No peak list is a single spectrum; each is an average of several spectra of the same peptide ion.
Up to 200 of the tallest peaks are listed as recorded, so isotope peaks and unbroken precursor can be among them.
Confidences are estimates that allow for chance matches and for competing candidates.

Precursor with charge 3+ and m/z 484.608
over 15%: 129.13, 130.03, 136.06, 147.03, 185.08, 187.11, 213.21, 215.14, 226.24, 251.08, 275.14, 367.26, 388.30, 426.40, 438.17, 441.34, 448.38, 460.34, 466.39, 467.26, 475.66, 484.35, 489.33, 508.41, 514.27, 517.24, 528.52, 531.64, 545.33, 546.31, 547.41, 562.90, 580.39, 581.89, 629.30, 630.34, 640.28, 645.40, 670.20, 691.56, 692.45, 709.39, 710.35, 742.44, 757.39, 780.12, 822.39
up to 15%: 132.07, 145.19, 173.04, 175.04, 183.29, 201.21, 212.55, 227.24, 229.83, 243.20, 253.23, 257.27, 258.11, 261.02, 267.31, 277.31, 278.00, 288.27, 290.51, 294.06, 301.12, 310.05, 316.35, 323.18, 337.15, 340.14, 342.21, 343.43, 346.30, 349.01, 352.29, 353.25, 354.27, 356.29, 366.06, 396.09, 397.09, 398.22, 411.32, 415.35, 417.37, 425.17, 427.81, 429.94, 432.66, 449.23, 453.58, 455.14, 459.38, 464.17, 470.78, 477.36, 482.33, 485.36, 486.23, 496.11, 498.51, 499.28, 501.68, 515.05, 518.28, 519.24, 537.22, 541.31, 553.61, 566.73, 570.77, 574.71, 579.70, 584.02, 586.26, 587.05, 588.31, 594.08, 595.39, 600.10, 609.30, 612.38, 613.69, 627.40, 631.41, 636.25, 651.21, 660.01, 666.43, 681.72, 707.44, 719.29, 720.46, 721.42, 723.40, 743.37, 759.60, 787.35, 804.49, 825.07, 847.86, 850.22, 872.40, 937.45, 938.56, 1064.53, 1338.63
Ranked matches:
- LTLHDIELELQK 98%
Mods: none
Peak assignments: {"129.13": "y1-H2O", "147.03": "y1", "187.11": "a2", "215.14": "b2", "258.11": "y2-NH3", "275.14": "y2", "388.30": "y3", "517.24": "y4", "562.90": "y9^2", "580.39": "b5 or b10-H2O^2", "612.38": "y5-H2O", "630.34": "y5", "631.41": "y5 isotope", "822.39": "b7", "872.40": "y7", "1064.53": "b9", "1338.63": "y11"}

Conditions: The sample material stems from Escherichia coli. The method of fragmentation was HCD. MS2 resolution: low (0.5 m/z tolerance).